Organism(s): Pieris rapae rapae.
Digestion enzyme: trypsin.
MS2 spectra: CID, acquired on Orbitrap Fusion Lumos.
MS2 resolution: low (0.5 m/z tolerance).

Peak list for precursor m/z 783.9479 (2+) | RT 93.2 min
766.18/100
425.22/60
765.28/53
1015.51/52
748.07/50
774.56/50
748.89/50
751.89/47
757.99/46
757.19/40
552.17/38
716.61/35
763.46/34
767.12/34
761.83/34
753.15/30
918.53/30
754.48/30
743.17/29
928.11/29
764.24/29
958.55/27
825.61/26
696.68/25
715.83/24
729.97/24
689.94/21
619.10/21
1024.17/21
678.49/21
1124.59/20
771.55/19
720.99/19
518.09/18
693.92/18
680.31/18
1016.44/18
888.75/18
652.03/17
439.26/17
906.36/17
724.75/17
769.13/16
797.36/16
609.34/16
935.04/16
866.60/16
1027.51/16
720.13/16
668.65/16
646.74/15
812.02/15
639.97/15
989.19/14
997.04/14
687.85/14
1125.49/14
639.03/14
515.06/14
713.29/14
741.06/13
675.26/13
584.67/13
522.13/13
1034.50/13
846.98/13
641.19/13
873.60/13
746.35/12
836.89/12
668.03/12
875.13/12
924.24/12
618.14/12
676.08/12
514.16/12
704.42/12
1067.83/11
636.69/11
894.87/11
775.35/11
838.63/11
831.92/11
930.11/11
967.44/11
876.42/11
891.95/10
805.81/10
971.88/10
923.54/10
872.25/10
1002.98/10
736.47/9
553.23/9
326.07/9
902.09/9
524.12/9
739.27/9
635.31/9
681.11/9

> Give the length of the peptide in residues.
The peptide has 14 residues.

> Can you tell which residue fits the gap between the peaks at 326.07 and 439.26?
Peak-to-peak difference 113.19; matches leucine or isoleucine (L/I), residue mass 113.08.

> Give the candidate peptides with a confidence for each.
LVILLGSMTTISYR (0.95)

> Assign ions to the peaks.
b3 326.07; y3 425.22; b4 439.26; b6 609.34; p-H2O(2+) 774.56; y8 958.55; y9 1015.51; y9 isotope 1016.44; b11-H2O 1124.59; b11-H2O isotope 1125.49

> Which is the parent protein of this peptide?
Uncharacterized protein (PIBRA_LOCUS9432, A0A9P0TKD3, Pieris brassicae), residues 371 to 384 (shared; other genes: 1).

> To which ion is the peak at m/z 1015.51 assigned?
That peak, m/z 1015.51, is y9: the last 9 residues (GSMTTISYR), charge 1+.

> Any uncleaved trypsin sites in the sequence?
No site was missed.